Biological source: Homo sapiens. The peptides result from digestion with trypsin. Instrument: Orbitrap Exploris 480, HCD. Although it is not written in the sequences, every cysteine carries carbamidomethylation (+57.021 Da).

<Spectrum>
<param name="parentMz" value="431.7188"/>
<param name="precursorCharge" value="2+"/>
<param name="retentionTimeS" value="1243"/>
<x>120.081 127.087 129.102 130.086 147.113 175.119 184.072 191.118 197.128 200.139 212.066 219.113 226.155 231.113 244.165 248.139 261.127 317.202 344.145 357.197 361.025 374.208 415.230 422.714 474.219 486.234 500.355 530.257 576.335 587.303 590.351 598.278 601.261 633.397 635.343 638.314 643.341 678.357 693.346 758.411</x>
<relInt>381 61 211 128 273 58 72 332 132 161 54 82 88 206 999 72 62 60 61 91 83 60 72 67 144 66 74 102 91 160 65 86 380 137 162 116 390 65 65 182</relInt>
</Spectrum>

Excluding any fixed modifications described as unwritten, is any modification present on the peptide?
No modifications to list.

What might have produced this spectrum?
QFLDDPK
Estimated confidence: 0.99

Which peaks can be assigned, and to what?
120.081: imm(F); 129.102: y1-H2O; 130.086: y1-NH3; 147.113: y1; 226.155: y2-H2O; 244.165: y2; 248.139: a2; 344.145: internal LDD; 422.714: parent-H2O++; 474.219: y4; 486.234: b4-H2O; 587.303: y5; 601.261: b5-H2O

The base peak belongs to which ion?
Ion y2 is the peak at m/z 244.165: the last 2 residues (PK), charge 1+.

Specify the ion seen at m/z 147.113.
The peak at m/z 147.113 is the ion y1, which here means the last residue (K), charge 1+.

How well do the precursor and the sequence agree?
Error in ppm: -0.2 (calculated m/z 431.7189).

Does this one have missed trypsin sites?
The peptide contains none.